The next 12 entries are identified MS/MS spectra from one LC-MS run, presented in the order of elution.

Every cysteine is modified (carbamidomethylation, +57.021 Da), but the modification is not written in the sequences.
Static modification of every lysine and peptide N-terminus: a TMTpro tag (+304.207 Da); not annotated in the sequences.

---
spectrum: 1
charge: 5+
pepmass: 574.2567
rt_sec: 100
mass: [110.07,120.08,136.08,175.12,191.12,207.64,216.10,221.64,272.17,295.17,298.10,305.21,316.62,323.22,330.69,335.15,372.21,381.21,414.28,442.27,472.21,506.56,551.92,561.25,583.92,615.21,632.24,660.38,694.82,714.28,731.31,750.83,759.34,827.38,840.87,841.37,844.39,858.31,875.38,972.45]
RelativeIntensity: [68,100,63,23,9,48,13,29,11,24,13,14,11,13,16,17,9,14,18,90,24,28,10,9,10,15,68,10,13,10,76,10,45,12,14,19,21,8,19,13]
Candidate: HFATSCHQDEYSQQIVCHCR
Reliability: 99%
Formula: C113[13C]7H180N36[15N]2O38S3 | Theoretical neutral mass: 2866.2658 Da | Precursor error: -6.5 ppm | Bonds covered: 14 of 19 | Taxon: Homo sapiens | Observed mass: 2866.247 Da | Residues the ladder does not order: S5-D9, S12-Q13
Annotated peaks:
* 120.08 = imm. F
* 442.27 = b1
* 731.31 = y5
* 110.07 = imm. H
* 632.24 = y4
* 136.08 = imm. Y
* 759.34 = b10 2+
* 221.64 = b1 2+
* 506.56 = b10 3+
* 295.17 = b2 2+
* 472.21 = y3
* 175.12 = y1
* 844.39 = y6
* 875.38 = b12-H2O 2+
* 841.37 = b11 2+ iso1
* 414.28 = a1
* 335.15 = y2
* 330.69 = b3 2+
* 615.21 = y4-NH3
* 381.21 = b4 2+
* 305.21 = tag ion
* 840.87 = b11 2+
* 216.10 = internal-SQ
* 298.10 = internal-CH
* 972.45 = y7
* 694.82 = b9 2+
* 316.62 = y4 2+
* 660.38 = b3
* 714.28 = y5-NH3
* 750.83 = b10-NH3 2+
* 372.21 = b4-H2O 2+

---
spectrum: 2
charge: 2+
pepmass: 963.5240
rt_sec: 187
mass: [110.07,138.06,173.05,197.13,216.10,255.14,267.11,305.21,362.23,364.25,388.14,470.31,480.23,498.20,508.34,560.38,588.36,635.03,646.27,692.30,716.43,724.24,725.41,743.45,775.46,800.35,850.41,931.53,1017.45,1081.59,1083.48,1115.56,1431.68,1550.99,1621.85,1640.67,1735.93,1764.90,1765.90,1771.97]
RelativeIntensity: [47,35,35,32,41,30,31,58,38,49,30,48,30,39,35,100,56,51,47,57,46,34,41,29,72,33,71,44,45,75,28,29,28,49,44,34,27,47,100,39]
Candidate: SPVQENSSDLNK
Reliability: 90%
Formula: C69[13C]14H138N18[15N]4O29 | Theoretical neutral mass: 1925.0351 Da | Precursor error: -0.9 ppm | Bonds covered: 3 of 11 | Taxon: Homo sapiens | Observed mass: 1925.033 Da | Residues the ladder does not order: S1-V3, N6-K12
Annotated peaks:
* 560.38 = a3
* 1081.59 = y7
* 775.46 = y4-H2O
* 305.21 = tag ion
* 588.36 = b3
* 364.25 = a1
* 716.43 = b4
* 1115.56 = b8-H2O

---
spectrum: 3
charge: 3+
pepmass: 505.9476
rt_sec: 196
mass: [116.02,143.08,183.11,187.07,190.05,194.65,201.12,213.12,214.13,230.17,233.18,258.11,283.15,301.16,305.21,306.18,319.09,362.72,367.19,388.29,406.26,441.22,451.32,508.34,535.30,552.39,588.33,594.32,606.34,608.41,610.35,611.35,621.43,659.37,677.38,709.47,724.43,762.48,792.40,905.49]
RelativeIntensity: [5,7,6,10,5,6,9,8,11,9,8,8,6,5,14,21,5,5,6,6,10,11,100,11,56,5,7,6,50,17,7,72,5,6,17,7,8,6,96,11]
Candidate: TEAADLCK
Reliability: 99%
Formula: C52[13C]14H112N12[15N]4O21S | Theoretical neutral mass: 1514.8260 Da | Precursor error: -3.3 ppm | Bonds covered: 7 of 7 | Taxon: Homo sapiens | Observed mass: 1514.821 Da | Residues the ladder does not order: none
Annotated peaks:
* 451.32 = y1
* 792.40 = b5
* 611.35 = y2
* 535.30 = b2
* 606.34 = b3
* 306.18 = y2 2+
* 677.38 = b4
* 305.21 = tag ion
* 905.49 = b6
* 406.26 = b1
* 187.07 = internal-AD
* 724.43 = y3
* 258.11 = internal-AAD
* 143.08 = internal-AA
* 588.33 = b3-H2O
* 594.32 = y2-NH3
* 659.37 = b4-H2O
* 362.72 = y3 2+

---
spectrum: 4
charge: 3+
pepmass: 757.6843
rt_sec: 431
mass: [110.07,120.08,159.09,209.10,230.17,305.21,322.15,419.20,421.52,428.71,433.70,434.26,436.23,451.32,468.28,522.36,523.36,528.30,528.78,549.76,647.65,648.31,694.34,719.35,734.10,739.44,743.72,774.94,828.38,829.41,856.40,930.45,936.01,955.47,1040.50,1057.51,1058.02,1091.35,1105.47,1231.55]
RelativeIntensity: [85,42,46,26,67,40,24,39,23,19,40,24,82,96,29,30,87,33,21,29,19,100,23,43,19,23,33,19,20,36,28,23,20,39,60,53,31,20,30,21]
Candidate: YMTETWDPSHAPDNFR
Reliability: 99%
Formula: C95[13C]7H144N24[15N]2O31S | Theoretical neutral mass: 2270.0387 Da | Precursor error: -3.4 ppm | Bonds covered: 8 of 15 | Taxon: Homo sapiens | Observed mass: 2270.031 Da | Residues the ladder does not order: M2-E4, W6-D7, P8-S9, P12-D13, N14-R16
Annotated peaks:
* 648.31 = y5
* 110.07 = imm. H
* 436.23 = y3
* 1040.50 = y9
* 159.09 = imm. W
* 719.35 = y6
* 120.08 = imm. F
* 305.21 = tag ion
* 419.20 = y3-NH3
* 829.41 = b4
* 468.28 = b1
* 856.40 = y7
* 209.10 = internal-HA
* 322.15 = internal-PSH
* 930.45 = b5
* 1231.55 = b7
* 428.71 = y7 2+

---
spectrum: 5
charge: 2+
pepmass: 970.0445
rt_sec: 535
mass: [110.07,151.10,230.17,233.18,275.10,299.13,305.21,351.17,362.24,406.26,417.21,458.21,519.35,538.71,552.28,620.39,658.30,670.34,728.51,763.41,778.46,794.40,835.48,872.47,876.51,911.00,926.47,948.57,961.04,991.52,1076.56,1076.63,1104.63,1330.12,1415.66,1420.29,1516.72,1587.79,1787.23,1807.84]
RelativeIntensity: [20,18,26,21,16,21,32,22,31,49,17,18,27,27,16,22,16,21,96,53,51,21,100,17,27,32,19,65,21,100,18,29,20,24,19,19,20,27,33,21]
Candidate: TLEDIDLGPTEK
Reliability: 99%
Formula: C73[13C]14H145N15[15N]4O29 | Theoretical neutral mass: 1938.0807 Da | Precursor error: -3.2 ppm | Bonds covered: 7 of 11 | Taxon: Homo sapiens | Observed mass: 1938.074 Da | Residues the ladder does not order: E3-D4, P9-K12
Annotated peaks:
* 991.52 = b6
* 835.48 = y5
* 948.57 = y6
* 763.41 = b4
* 778.46 = y4
* 406.26 = b1
* 305.21 = tag ion
* 519.35 = b2
* 876.51 = b5
* 620.39 = a3
* 961.04 = precursor-H2O 2+
* 1104.63 = b7

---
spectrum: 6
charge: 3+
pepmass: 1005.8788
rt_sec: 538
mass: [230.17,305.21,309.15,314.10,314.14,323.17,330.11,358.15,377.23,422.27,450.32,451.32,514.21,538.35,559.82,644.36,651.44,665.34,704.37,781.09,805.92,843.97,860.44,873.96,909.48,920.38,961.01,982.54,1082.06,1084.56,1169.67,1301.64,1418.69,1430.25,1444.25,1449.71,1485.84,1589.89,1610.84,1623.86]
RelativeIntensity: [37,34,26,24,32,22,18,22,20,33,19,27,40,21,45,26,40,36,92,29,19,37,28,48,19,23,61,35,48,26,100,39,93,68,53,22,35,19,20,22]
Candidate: EEDARPNAAAPALGPVGLESDLSK
Reliability: 90%
Formula: C118[13C]14H217N31[15N]4O44 | Theoretical neutral mass: 3014.6170 Da | Precursor error: -0.8 ppm | Bonds covered: 10 of 23 | Taxon: Homo sapiens | Observed mass: 3014.615 Da | Residues the ladder does not order: E1-D3, A4-A10, A12-L13, G14-G17, S20-D21
Annotated peaks:
* 1169.67 = y21 2+
* 961.01 = b17 2+
* 1082.06 = b19 2+
* 873.96 = b15-H2O 2+
* 651.44 = y3
* 843.97 = y14 2+
* 665.34 = b10 2+
* 982.54 = y6
* 305.21 = tag ion
* 451.32 = y1
* 538.35 = y2
* 1610.84 = b13
* 1589.89 = y13
* 805.92 = b13 2+

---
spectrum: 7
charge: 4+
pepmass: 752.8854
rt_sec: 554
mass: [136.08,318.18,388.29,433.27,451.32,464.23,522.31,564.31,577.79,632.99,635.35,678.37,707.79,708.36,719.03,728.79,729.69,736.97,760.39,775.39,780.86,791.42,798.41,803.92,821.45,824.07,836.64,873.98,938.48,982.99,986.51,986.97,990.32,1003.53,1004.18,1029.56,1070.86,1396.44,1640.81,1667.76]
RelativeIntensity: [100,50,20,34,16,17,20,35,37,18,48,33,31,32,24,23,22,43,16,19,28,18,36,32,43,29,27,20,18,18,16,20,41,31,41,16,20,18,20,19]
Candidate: QMAYENLNDKDQELGEYLAR
Reliability: 90%
Formula: C118[13C]14H208N30[15N]4O43S | Theoretical neutral mass: 3007.5206 Da | Precursor error: -2.7 ppm | Bonds covered: 7 of 19 | Taxon: Homo sapiens | Observed mass: 3007.512 Da | Residues the ladder does not order: E5-E13, G15-E16, Y17-R20
Annotated peaks:
* 136.08 = imm. Y
* 635.35 = b3
* 821.45 = y7
* 798.41 = b4
* 564.31 = b2
* 433.27 = b1
* 708.36 = y6
* 522.31 = y4
* 791.42 = internal-DKDQ

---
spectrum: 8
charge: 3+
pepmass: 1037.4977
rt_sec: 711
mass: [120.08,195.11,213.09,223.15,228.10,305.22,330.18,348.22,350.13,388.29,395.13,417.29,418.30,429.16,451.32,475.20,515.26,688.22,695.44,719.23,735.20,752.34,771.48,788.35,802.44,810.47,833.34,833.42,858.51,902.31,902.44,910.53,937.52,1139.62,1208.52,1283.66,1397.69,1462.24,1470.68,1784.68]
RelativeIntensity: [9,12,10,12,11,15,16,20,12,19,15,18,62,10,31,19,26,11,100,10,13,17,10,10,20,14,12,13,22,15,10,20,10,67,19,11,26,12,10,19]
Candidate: LPQQSYNFDPDTCDESVDPFK
Reliability: 90%
Formula: C125[13C]14H206N28[15N]4O46S | Theoretical neutral mass: 3109.4836 Da | Precursor error: -4.0 ppm | Bonds covered: 7 of 20 | Taxon: Homo sapiens | Observed mass: 3109.471 Da | Residues the ladder does not order: P2-Q4, Y6-D9, P10-V17, P19-F20
Annotated peaks:
* 695.44 = y3
* 418.30 = b1
* 451.32 = y1
* 1397.69 = b9
* 858.51 = b5
* 348.22 = y3 2+
* 810.47 = y4
* 771.48 = b4
* 120.08 = imm. F

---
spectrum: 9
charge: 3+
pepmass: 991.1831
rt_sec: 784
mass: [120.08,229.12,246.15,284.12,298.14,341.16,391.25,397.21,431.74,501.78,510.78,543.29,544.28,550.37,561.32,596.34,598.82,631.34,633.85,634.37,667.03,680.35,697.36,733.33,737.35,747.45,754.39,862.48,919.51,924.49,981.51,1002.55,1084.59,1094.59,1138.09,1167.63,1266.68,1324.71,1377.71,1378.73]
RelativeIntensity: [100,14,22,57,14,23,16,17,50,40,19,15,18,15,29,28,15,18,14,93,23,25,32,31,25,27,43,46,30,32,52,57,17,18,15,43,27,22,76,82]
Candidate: SIELDGTFVGAEAPGELGGLGPGPAEAR
Reliability: 99%
Formula: C124[13C]7H208N32[15N]2O44 | Theoretical neutral mass: 2970.5259 Da | Precursor error: +0.5 ppm | Bonds covered: 14 of 27 | Taxon: Homo sapiens | Observed mass: 2970.527 Da | Residues the ladder does not order: S1-E3, T7-F8, G10-A13, P14-E16, G19-L20, P22-G23, P24-E26, A27-R28
Annotated peaks:
* 120.08 = imm. F
* 634.37 = b3
* 1377.71 = y15
* 1002.55 = b7-H2O
* 284.12 = internal-PGE
* 981.51 = y11
* 862.48 = b5
* 1167.63 = b8
* 754.39 = y8
* 924.49 = y10
* 697.36 = y7
* 919.51 = b6
* 1266.68 = b9
* 747.45 = b4
* 680.35 = y15-H2O 2+
* 737.35 = y8-NH3
* 246.15 = y2
* 1094.59 = y12
* 397.21 = internal-PGEL
* 543.29 = y5
* 229.12 = internal-LD
* 298.14 = internal-EAP

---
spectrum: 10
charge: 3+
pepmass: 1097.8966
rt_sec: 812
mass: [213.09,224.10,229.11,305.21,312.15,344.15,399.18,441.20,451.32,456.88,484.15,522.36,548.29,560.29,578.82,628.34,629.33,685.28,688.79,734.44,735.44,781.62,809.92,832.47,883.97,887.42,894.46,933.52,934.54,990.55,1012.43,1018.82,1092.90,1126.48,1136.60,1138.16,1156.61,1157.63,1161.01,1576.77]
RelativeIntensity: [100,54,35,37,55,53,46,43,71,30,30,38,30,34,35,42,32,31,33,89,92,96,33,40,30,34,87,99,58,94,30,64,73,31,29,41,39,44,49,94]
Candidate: LEGDLTGPSVDVEVPDVELECPDAK
Reliability: 90%
Formula: C130[13C]14H233N29[15N]4O51S | Theoretical neutral mass: 3290.6725 Da | Precursor error: -1.4 ppm | Bonds covered: 9 of 24 | Taxon: Homo sapiens | Observed mass: 3290.668 Da | Residues the ladder does not order: L1-L5, P8-V14, P15-E18, L19-E20, P22-D23
Annotated peaks:
* 933.52 = b6
* 990.55 = b7
* 1576.77 = y11
* 734.44 = y4
* 894.46 = y5
* 451.32 = y1
* 312.15 = internal-VPD
* 399.18 = internal-PSVD
* 441.20 = internal-EVPD
* 832.47 = b5
* 1156.61 = b9-H2O
* 522.36 = y2
* 305.21 = tag ion
* 560.29 = y7-NH3 2+
* 1136.60 = y7

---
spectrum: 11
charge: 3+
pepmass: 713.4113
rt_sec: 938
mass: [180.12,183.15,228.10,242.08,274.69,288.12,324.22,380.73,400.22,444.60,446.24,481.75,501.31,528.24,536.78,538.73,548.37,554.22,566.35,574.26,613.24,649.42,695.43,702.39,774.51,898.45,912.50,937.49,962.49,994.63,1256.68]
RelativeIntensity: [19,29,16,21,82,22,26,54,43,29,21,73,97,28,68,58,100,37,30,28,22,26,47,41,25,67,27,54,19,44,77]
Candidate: SYFPYLMAVLTPK
Reliability: 90%
Formula: C91[13C]14H162N16[15N]4O24S | Theoretical neutral mass: 2137.2143 Da | Precursor error: -1.0 ppm | Bonds covered: 3 of 12 | Taxon: Homo sapiens | Observed mass: 2137.212 Da | Residues the ladder does not order: S1-Y5, L6-L10, P12-K13
Annotated peaks:
* 548.37 = y2
* 274.69 = y2 2+
* 649.42 = y3
* 962.49 = b5

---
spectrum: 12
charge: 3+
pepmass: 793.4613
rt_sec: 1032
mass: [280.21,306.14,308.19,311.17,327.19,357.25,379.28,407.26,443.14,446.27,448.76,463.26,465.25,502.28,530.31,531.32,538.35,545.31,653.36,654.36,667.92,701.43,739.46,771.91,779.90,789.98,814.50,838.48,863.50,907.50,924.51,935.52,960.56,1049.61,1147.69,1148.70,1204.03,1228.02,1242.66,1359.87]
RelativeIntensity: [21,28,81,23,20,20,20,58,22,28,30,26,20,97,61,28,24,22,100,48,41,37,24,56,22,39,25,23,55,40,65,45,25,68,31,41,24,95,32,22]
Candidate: ANYLASPPLVIAYAIAGTIR
Reliability: 90%
Formula: C105[13C]7H181N25[15N]2O29 | Theoretical neutral mass: 2377.3694 Da | Precursor error: -3.1 ppm | Bonds covered: 6 of 19 | Taxon: Homo sapiens | Observed mass: 2377.362 Da | Residues the ladder does not order: A1-Y3, L4-S6, P7-L9, V10-I11, A12-Y13, A14-A16, G17-R20
Annotated peaks:
* 653.36 = b3
* 308.19 = internal-PPL
* 924.51 = b6
* 407.26 = internal-PPLV
* 935.52 = y9
* 1148.70 = y11 iso1
* 907.50 = b6-NH3
* 701.43 = y7
* 1147.69 = y11
* 446.27 = y4
* 306.14 = internal-AYA

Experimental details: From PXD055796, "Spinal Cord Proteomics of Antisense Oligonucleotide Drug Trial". This sample is of Homo sapiens origin. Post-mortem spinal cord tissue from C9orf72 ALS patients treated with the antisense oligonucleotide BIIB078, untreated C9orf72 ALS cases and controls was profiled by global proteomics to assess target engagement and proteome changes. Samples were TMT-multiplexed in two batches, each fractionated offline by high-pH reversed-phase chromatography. Conditions of this sample: run type: fraction series; material: spinal cord tissue; extract: high-pH reversed-phase peptide fraction; fraction: 62. enzyme=trypsin. For these measurements the instrument was Orbitrap Astral and fragmentation was done by HCD.